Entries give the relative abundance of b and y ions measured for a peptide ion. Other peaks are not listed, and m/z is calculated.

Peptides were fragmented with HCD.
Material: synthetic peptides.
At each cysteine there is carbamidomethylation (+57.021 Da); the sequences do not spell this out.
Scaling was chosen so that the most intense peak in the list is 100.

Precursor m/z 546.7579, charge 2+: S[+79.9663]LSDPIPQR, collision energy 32
175.119 9 y1
281.090 6 b2
303.178 2 y2
305.687 3 y5++
368.122 2 b3
400.230 49 y3
483.149 2 b4
513.314 4 y4
610.367 100 y5
725.394 10 y6
812.426 11 y7

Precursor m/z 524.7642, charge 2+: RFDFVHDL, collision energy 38
132.102 7 y1
247.129 4 y2
304.177 3 b2
384.188 16 y3
401.703 9 b6++
419.204 49 b3
459.217 12 b7++
566.272 71 b4
665.341 100 b5
802.399 4 b6
917.426 1 b7

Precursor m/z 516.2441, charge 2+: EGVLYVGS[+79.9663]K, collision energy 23
147.113 5 y1
187.071 17 b2
286.140 26 b3
314.111 3 y2
371.133 32 y3
373.678 8 y6++
399.224 7 b4
423.212 3 y7++
470.201 74 y4
562.287 5 b5
633.264 100 y5
661.356 4 b6
718.377 5 b7
746.348 55 y6
845.417 7 y7
902.438 5 y8